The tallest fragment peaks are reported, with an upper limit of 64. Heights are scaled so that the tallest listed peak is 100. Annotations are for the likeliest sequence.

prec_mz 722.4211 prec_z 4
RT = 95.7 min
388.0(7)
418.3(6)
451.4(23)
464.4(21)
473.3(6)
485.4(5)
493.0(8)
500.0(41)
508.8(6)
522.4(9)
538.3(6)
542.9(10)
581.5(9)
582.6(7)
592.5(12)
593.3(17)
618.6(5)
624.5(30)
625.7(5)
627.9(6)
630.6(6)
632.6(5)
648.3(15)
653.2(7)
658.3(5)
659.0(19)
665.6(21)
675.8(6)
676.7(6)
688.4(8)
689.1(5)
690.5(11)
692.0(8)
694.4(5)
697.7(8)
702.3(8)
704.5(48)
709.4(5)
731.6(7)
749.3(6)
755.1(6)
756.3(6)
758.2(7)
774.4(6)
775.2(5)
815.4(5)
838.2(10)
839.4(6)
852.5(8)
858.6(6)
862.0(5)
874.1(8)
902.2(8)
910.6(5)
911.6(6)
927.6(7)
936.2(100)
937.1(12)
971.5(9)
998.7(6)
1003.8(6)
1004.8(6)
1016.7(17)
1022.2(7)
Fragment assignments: y(15) 2+ (936.2); y(15) 3+ (624.5); y(1) (451.4); b(7) or b(17) 2+ (1016.7); y(16) 3+ (648.3); y(9) 2+ or y(14) 3+ (592.5); y(8) 2+ (542.9); y(13) 2+ (838.2); y(16) 2+ (971.5); b(13) 2+ (852.5); y(11) 2+ (692.0); b(4) (731.6); y(17) 2+ (1022.2); b(7)-H2O (998.7); b(1) (418.3)
Leading candidate: [TMTpro]-LISLLTAPVYEQAVDGGPGLHK[TMTpro] (99%)
PTMs: a TMTpro tag on the N-terminus and a TMTpro tag on K22
Molecular formula: C120[13C]14H218N28[15N]4O37
Calculated monoisotopic mass: 2885.6512 Da
Precursor error: +1.4 ppm
Cleavages seen: 10 of 21
Source protein: Cullin-associated NEDD8-dissociated protein 2 (CAND2, O75155)
Position in protein: 777-798
Protein's organism: Homo sapiens
Neutral mass: 2885.655 Da
Order not fixed by the main ion series: I2-L4, P8-V9, Y10-E11, Q12-A13, D15-H21

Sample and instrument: Taxon: Homo sapiens. Sample conditions: material: retina (macular punch inferior to fovea); mixed in multiplex: post-mortem interval 12 h and 18 h, 7 donors; fraction: high pH fraction 40% acetonitrile. The protein sample was treated with trypsin for digestion. Mass spectrometer: Orbitrap Eclipse. Fragmentation method: CID. Low-resolution MS/MS; allow 0.5 m/z on fragment masses.